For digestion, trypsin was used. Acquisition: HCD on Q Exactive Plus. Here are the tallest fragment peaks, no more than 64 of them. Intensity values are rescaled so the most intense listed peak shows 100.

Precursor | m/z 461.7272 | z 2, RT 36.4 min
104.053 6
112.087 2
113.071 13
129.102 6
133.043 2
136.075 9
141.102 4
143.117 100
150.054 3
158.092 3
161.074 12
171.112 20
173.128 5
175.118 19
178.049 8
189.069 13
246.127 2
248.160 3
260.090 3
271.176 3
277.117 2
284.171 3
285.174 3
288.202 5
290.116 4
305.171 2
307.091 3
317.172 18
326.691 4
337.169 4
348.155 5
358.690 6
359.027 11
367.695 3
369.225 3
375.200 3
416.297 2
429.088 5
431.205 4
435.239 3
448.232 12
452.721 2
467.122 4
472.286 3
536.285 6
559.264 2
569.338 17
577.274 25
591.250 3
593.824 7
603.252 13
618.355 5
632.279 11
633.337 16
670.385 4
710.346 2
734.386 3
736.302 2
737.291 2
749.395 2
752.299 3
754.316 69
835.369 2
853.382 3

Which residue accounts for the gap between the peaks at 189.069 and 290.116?
It works out to 101.047, which fits threonine (T) (residue mass 101.048).

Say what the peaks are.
[(104.053, "immonium M"), (112.087, "immonium R-NH3"), (158.092, "y1-NH3"), (161.074, "a2"), (175.118, "y1"), (189.069, "b2"), (285.174, "y5-CH4SO^2+"), (290.116, "b3"), (317.172, "y5^2+"), (358.690, "y6-H2O^2+"), (367.695, "y6^2+"), (435.239, "y3"), (452.721, "prec-H2O^2+"), (472.286, "y4-CH4SO"), (536.285, "y4"), (569.338, "y5-CH4SO"), (633.337, "y5"), (670.385, "y6-CH4SO"), (734.386, "y6")]

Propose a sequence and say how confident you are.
{"GMTPTLM(ox)R": "fairly high"}

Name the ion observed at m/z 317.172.
The peak at m/z 317.172 is y5^2+: the last 5 residues (PTLMR), charge 2+.

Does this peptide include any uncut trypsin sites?
None.

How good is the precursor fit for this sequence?
Error -1.5 ppm vs. calculated m/z 461.7279.

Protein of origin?
Mitochondrial carnitine/acylcarnitine carrier-like protein (Mp_7g16920, A0AAF6C0K1), residues 193 to 200; the same sequence is also encoded elsewhere (other genes: 1).